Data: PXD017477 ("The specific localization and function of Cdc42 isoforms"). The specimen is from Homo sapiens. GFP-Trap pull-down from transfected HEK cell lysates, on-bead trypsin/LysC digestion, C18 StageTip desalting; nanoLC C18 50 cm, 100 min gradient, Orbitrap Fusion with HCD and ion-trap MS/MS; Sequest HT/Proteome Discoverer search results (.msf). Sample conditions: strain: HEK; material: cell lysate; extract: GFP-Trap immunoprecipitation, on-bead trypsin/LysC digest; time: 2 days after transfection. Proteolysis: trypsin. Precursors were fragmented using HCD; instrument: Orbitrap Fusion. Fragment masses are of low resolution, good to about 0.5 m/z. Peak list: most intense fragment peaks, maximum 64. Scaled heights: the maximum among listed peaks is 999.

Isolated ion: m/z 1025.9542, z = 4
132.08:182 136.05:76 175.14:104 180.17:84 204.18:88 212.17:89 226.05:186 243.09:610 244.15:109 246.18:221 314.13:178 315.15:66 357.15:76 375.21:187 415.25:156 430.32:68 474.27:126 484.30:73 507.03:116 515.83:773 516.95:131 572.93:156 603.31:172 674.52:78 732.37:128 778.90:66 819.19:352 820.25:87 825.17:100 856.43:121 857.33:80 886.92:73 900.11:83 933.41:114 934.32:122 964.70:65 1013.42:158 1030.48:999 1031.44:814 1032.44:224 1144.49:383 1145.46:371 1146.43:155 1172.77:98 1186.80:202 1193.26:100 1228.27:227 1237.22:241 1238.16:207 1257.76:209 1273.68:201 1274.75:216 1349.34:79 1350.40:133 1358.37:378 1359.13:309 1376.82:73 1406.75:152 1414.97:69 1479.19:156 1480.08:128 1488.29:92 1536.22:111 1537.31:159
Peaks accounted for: 175.14 y_1, 246.18 y_2, 375.21 y_3, 474.27 y_4, 603.31 y_5, 732.37 y_6, 933.41 y_8, 1030.48 y_9, 515.83 y_9++, 1144.49 y_10, 572.93 y_10++, 1273.68 y_11, 243.09 b_2, 314.13 b_3, 415.25 b_4, 1186.80 b_22++, 1237.22 b_23++, 825.17 b_23+++, 1358.37 b_25++, 1414.97 b_26++, 1479.19 b_27++, 1536.22 b_28++, 357.15 y_3-H2O, 1013.42 y_9-NH3, 226.05 b_2-NH3, 484.30 b_5-H2O, 1349.34 b_25-H2O++, 136.05 imm Y, 1031.44 y_9 iso1
Candidate: NQATSATSEKDNDDDQSDKGTYTIELENPNSEEVEAR
Match confidence: secure, 99%
Theoretical neutral mass: 4099.7850 Da
Bond coverage: 16 of 36
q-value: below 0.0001
Source protein: Centrosomal protein of 170 kDa (CEP170, Q5SW79)
Taxon: Homo sapiens